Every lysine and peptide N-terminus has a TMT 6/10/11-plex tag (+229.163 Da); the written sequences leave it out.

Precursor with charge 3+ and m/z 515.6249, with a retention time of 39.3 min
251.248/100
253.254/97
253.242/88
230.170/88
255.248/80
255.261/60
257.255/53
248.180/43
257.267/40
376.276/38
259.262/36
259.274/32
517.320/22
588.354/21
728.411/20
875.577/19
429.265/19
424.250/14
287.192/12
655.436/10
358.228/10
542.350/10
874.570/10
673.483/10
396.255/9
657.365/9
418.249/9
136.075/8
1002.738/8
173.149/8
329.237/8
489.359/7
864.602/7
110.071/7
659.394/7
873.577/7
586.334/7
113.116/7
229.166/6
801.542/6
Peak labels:
y5 586.334
y6 657.365
y7 728.411
b2 418.249
b3 517.320
b4 588.354
b5 659.394
whole tag 230.170
Assignment: STVAASAAASINPR (prob. 90%)
Mods: only the fixed ones | Precursor error: +0.5 ppm | Explained intensity: 17% | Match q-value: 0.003 | Protein: E1 ubiquitin-activating enzyme (KIW84_021777, A0A9D4YDA1) | Protein's organism: Pisum sativum | Observed mass: 1543.853 Da

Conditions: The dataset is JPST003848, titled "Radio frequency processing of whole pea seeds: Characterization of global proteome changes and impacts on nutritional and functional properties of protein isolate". The sample originates from Lathyrus oleraceus subsp. oleraceus. The protease used was trypsin. Spectra were acquired on Q Exactive.